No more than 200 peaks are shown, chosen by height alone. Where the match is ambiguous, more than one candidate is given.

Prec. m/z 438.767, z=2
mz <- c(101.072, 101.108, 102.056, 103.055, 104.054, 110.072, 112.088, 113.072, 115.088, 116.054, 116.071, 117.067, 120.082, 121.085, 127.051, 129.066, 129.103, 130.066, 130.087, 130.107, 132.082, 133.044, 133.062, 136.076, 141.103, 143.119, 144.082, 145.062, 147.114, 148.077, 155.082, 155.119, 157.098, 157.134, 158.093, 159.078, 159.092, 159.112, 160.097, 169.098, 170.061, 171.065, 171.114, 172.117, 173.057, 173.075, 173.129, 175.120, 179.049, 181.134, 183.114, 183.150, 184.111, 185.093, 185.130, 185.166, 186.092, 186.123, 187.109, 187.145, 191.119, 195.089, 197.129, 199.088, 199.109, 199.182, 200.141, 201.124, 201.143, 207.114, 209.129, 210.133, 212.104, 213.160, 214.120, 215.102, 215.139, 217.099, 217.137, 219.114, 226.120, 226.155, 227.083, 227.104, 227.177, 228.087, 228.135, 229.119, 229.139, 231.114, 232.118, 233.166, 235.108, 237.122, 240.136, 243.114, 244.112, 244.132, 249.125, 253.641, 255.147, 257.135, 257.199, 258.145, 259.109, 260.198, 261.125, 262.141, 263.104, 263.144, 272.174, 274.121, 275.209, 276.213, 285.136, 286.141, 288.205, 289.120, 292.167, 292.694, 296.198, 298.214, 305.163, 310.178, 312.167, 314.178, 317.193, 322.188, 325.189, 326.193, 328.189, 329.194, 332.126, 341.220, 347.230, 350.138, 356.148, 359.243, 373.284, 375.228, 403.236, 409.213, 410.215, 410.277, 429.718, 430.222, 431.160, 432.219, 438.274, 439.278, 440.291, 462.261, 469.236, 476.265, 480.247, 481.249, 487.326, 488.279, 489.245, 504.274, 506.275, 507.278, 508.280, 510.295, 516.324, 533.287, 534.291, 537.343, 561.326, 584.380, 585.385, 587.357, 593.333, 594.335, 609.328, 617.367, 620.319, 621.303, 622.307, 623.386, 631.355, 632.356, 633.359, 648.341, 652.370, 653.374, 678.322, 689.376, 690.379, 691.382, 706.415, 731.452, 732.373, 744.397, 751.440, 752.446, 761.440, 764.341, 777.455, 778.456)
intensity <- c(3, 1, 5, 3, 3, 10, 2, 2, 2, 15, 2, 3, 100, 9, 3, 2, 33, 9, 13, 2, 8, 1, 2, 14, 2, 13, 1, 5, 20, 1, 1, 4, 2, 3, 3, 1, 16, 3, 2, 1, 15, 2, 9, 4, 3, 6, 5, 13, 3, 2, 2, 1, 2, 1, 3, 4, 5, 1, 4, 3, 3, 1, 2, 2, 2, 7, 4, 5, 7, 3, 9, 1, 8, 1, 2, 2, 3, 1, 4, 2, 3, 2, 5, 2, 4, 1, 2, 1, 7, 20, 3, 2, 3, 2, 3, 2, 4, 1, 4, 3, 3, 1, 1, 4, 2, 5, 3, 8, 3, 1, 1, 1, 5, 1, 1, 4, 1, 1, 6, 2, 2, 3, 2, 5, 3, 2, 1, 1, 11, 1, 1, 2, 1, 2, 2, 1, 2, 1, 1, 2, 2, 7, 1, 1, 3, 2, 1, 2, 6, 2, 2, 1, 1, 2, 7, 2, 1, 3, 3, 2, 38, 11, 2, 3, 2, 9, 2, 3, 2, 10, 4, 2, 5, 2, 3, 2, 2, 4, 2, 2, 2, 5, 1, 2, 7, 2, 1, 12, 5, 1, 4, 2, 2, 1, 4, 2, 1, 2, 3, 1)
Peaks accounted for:
147.11 → y1+ +K
262.14 → y2+ +D
409.21 → y3+ +F
480.25 → y4+ +A
593.33 → y5+ +I
706.42 → y6+ +I
777.46 → y7+ +A
171.11 → b2+ +VA
129.10 → y1-H2O+
130.09 → y1-NH3+
244.13 → y2-H2O+
143.12 → a2+
298.21 → int AII
101.11 → immonium K
120.08 → immonium F
121.09 → immonium F 13C
130.11 → y1-H2O+ 13C
263.14 → y2+ 13C
410.22 → y3+ 13C
481.25 → y4+ 13C
594.34 → y5+ 13C
778.46 → y7+ 13C
Possible identities:
1. VAIIAFDK (prob. 99%)
Mods: none; Formula: C42H69N9O11; Explained intensity: 28%; Cleavages seen: 7 of 7; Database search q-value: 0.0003; Neutral mass: 875.519 Da
Probable second peptide in the scan: WGVGFGPR/2 at m/z 438.23, with y1+ 175.12, y2+ 272.17, y3+ 329.19, y4+ 476.27, y5+ 533.29, y6+ 632.36, y7+ 689.38

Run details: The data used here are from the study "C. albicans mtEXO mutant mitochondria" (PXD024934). The sample derives from Candida albicans. Sample conditions: material: isolated mitochondria; extract: FASP trypsin digest. The protein sample was treated with trypsin for digestion. Acquired on LTQ Orbitrap Elite with HCD.